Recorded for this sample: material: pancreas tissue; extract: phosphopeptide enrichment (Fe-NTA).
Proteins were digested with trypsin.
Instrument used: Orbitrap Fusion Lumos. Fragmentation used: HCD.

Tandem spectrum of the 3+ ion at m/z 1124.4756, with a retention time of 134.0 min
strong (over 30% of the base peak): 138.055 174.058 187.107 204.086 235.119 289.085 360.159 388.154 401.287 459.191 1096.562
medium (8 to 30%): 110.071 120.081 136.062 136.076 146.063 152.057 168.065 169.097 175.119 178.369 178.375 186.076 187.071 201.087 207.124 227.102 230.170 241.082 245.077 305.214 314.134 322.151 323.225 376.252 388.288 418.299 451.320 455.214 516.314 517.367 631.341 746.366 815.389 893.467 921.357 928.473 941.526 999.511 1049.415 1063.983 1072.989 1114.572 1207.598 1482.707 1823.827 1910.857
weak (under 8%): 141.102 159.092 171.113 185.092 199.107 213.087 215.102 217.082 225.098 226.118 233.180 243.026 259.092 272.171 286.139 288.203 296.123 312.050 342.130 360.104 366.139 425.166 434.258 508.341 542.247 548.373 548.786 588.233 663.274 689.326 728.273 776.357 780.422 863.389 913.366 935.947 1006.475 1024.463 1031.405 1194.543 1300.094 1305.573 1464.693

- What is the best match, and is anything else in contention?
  {"(+42.01)-MDVAESPELDPHSPEDEEQPALS(+79.97)DDDILR": 0.99}

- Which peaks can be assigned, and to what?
  110.071 (Imm-H), 141.102 (int. PA-CO), 146.063 (a1), 169.097 (int. PA), 171.113 (int. VA), 174.058 (b1), 175.119 (y1), 185.092 (int. SP), 187.107 (int. DV-CO), 199.107 (int. PE-CO), 201.087 (int. AE), 207.124 (int. PH-CO), 213.087 (int. DP), 215.102 (int. DV), 217.082 (int. ES), 225.098 (int. HS), 226.118 (int. QP), 227.102 (int. PE), 235.119 (int. PH), 241.082 (int. EE-H2O), 245.077 (int. ED), 259.092 (int. EE), 286.139 (int. DVA), 288.203 (y2), 289.085 (b2), 296.123 (int. ESP-H2O), 314.134 (int. ESP), 322.151 (int. PHS), 342.130 (int. PED), 360.159 (a3), 388.154 (b3), 401.287 (y3), 455.214 (int. PELD), 459.191 (b4), 516.314 (y4), 548.786 (y10-H3PO4^2), 588.233 (b5), 631.341 (y5), 663.274 (int. PHSPED), 689.326 (int. PELDPH), 728.273 (int. PEDEEQ), 746.366 (y6), 815.389 (y7-H3PO4), 913.366 (y7), 928.473 (y8-H3PO4), 999.511 (y9-H3PO4), 1024.463 (y18-H3PO4^2), 1072.989 (y19-H3PO4^2), 1096.562 (y10-H3PO4), 1194.543 (y10), 1300.094 (y23-H3PO4^2), 1305.573 (y11-NH3), 1482.707 (y13-H3PO4), 1823.827 (y16-H3PO4), 1910.857 (y17-H3PO4)

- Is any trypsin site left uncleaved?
  Count: 0.

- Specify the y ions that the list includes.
  y1, y2, y3, y4, y5, y6, y7 and y10.